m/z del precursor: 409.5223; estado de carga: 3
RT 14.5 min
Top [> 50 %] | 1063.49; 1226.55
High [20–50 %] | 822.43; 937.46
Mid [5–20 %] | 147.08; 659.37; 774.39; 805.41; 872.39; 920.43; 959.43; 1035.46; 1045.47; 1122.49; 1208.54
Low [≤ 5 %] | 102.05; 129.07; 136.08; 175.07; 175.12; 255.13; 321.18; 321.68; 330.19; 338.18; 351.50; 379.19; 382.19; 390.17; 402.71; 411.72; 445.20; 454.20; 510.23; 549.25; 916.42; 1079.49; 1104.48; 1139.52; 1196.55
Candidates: {"SSDDRRGDRY": "99%"}
Modified residues: none
Formula: C47H75N19O20
Calculated mass: 1225.5436 Da
Mass error: +1.2 ppm
Bonds covered: 6 of 9
Protein's organism: Homo sapiens
Measured neutral mass: 1225.545 Da
Residues the ladder does not order: G7-D8, R9-Y10
Interpreted peaks:
mz,ion
1226.55,p+
822.43,y6+
937.46,y7+
1122.49,y9-NH3+
1035.46,y8-NH3+
920.43,y7-NH3+
805.41,y6-NH3+
147.08,a2+
1139.52,y9+
175.07,b2+
136.08,immonium Y
510.23,y4+
338.18,y2+
445.20,b8++
351.50,y8+++
411.72,y6++
402.71,y6-H2O++

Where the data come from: Taxon: Homo sapiens. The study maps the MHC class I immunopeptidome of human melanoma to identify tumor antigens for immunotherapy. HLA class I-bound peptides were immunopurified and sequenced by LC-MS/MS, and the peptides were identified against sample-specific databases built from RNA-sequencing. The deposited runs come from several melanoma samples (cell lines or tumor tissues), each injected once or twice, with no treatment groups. The sample: extract: MHC class I immunoprecipitated peptides. The workflow contained no protease digestion step. The measurements were made on orbitrap.